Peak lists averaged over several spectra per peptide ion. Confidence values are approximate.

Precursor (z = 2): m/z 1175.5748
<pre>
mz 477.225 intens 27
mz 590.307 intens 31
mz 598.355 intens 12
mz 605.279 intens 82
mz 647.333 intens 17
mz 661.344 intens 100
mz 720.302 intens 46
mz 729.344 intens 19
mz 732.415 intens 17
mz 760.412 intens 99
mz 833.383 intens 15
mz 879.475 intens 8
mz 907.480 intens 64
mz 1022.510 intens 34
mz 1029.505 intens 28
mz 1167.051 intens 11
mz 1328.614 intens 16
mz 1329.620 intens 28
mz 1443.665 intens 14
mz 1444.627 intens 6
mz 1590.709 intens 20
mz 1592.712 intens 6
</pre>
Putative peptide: ALYELAVFDPSDPVLDPM(+15.99)WR
How sure: 70%
Other contenders: ALYELAVFDPSDPVLDPMW(+15.99)R (confidence 30%)
Too few site-determining ions to place the modification firmly.
Organism: Zea mays
Ion assignments for the leading candidate:
b4	477.225
b5	590.307
y4	605.279
b6	661.344
y5	720.302
a7	732.415
b7	760.412
y6	833.383
a8	879.475
b8	907.480
b9	1022.510
y8	1029.505
prec-NH3²⁺	1167.051
y11	1328.614
y12	1443.665
y13	1590.709

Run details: Species of origin: Zea mays. Ions fragmented via CID.